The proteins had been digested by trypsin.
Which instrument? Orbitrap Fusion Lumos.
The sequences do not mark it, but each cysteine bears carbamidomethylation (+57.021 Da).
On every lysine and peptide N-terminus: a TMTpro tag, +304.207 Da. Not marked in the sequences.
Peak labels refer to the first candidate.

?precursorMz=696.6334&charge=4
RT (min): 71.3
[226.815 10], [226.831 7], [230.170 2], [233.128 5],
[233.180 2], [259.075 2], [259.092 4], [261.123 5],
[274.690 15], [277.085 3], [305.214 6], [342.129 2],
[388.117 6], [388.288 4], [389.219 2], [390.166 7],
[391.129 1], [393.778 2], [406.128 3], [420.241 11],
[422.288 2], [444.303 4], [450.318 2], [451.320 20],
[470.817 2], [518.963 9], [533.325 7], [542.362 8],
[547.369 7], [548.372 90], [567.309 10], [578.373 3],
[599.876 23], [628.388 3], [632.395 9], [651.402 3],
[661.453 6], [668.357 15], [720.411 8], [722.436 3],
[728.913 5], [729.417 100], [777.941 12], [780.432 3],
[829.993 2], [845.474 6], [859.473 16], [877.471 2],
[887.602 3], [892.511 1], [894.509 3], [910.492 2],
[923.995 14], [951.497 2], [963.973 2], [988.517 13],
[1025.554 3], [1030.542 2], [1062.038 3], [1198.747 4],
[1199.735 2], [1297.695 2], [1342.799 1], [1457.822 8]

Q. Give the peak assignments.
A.
| m/z | ion |
|---|---|
| 451.320 | y1 |
| 548.372 | y2 |
| 274.690 | y2++ |
| 661.453 | y3 |
| 393.778 | b4++ |
| 887.602 | b5 |
| 444.303 | b5++ |
| 542.362 | b7++ |
| 1198.747 | b8 |
| 599.876 | b8++ |
| 628.388 | b9++ |
| 1342.799 | b10 |
| 1457.822 | b11 |
| 729.417 | b11++ |
| 777.941 | b12++ |
| 859.473 | b13++ |
| 923.995 | b14++ |
| 988.517 | b15++ |
| 1062.038 | b16++ |
| 720.411 | b11-H2O++ |
| 233.128 | int PY-CO |
| 259.075 | int EM[+15.9949]-H2O |
| 259.092 | int EE |
| 261.123 | int PY |
| 277.085 | int EM[+15.9949] |
| 388.117 | int EEM[+15.9949]-H2O |
| 390.166 | int PYE |
| 406.128 | int EEM[+15.9949] |
| 305.214 | tag ion |

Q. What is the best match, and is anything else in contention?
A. RLVITPVDGSDPYEEM[+15.9949]IPK
Confidence: 99%

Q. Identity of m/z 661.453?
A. Ion y3 is the peak at m/z 661.453: the last 3 residues (IPK), charge 1+.